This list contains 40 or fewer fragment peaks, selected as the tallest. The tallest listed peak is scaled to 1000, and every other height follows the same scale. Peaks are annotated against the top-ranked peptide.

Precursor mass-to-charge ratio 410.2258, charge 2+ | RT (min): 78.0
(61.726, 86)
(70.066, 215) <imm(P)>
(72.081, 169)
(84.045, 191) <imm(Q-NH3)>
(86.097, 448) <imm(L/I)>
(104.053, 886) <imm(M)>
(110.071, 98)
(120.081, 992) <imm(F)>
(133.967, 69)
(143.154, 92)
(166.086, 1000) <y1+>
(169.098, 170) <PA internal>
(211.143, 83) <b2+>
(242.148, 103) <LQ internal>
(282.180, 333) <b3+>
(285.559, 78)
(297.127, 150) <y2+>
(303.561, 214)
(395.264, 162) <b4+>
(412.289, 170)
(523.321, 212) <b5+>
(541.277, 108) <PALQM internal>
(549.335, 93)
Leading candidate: LPALQMF, firm, 98%
PTMs: none
Monoisotopic mass: 818.4360 Da
Matched intensity: 83%
Cleavages seen: 5 of 6
Protein: 55 kDa erythrocyte membrane protein (MPP1, Q17QN6)
Residues: 156-162
Observed mass: 818.437 Da

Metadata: Species sampled: Bos taurus. Conditions of this sample: strain: German Holstein; material: kidney cortex and medulla; medium: total mixed ration, 15% crude protein. The proteins were cleaved with trypsin. Spectrometer: Q Exactive HF.